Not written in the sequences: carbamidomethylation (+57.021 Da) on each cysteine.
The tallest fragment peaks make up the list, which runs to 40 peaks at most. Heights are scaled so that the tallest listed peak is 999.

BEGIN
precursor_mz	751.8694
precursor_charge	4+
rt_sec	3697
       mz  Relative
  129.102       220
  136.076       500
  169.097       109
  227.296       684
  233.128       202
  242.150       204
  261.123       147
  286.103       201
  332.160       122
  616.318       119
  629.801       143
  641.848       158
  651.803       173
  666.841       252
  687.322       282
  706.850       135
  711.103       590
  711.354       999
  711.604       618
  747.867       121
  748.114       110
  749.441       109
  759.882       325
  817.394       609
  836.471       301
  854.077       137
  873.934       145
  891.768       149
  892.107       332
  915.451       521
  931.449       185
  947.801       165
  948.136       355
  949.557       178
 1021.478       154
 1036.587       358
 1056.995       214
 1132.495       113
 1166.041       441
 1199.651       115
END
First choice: YPALTKPEN[Deamidated]QDIDWTLLEGETREER
Estimated probability: 0.60
Lower-ranked matches: YPALTKPENQ[Deamidated]DIDWTLLEGETREER (prob. 0.25)
Too few site-determining ions to place the modification firmly.
Annotated peaks (best match): 616.318 [y10++], 666.841 [y11++], 759.882 [y12++], 817.394 [y13++], 873.934 [y14++], 931.449 [y15++], 1166.041 [y19++], 854.077 [y21+++], 891.768 [y22+++], 915.451 [y23+++], 947.801 [y24+++], 711.103 [y24++++], 261.123 [b2+], 332.160 [b3+], 629.801 [b11++], 233.128 [a2+], 136.076 [imm Y], 711.354 [y24++++ iso1], 711.604 [y24++++ iso2], 892.107 [y22+++ iso1], 948.136 [y24+++ iso1]

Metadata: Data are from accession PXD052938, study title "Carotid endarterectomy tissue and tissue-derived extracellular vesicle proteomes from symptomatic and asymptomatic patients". Derived from Homo sapiens. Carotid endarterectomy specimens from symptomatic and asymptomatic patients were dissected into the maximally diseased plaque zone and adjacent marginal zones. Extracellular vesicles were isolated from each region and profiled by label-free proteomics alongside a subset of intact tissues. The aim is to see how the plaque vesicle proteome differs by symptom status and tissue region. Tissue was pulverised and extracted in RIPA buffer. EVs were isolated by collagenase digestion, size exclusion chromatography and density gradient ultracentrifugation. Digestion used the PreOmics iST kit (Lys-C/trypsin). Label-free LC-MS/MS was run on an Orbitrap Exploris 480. enzyme=trypsin. Instrument and fragmentation method: Orbitrap Exploris 480, HCD.